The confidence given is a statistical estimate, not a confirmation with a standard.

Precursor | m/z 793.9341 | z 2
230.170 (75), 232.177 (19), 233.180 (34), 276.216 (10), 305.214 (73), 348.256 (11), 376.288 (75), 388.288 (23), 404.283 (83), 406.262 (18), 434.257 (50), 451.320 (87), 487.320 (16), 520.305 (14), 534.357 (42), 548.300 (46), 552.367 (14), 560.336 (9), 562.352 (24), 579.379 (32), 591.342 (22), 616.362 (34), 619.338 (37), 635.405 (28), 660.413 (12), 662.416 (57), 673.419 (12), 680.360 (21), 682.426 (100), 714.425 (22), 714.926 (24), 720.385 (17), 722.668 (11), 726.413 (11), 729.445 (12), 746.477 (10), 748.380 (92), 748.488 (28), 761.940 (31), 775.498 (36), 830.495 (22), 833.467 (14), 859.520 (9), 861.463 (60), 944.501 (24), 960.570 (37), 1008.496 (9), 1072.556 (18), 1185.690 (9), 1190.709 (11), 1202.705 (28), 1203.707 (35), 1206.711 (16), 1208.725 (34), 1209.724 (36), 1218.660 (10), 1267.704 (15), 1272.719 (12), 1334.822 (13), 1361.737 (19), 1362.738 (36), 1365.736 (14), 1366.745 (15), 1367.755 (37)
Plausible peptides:
#1 (tmtpro)-ENAELM(ox)QK(tmtpro) (90%)
Formula: C55[13C]14H117N13[15N]4O22S
Error: -5.9 ppm
Bonds covered: 7 of 7
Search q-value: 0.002
Observed mass: 1585.854 Da
Assignments: 451.320 y1; 579.379 y2; 726.413 y3; 434.257 b1; 548.300 b2; 619.338 b3; 748.380 b4; 861.463 b5; 1008.496 b6; 562.352 y2-NH3; 662.416 y3-CH4SO; 775.498 y4-CH4SO; 944.501 b6-CH4SO; 1072.556 b7-CH4SO; 406.262 a1; 520.305 a2; 591.342 a3; 720.385 a4; 833.467 a5; 761.940 prec-CH4SO++; 305.214 intact tag

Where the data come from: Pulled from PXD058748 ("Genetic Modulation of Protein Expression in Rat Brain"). The sample analysed here came from Rattus norvegicus. Conditions of this sample: material: whole brain. Protease for the digest: trypsin. Acquisition: HCD on Orbitrap Fusion.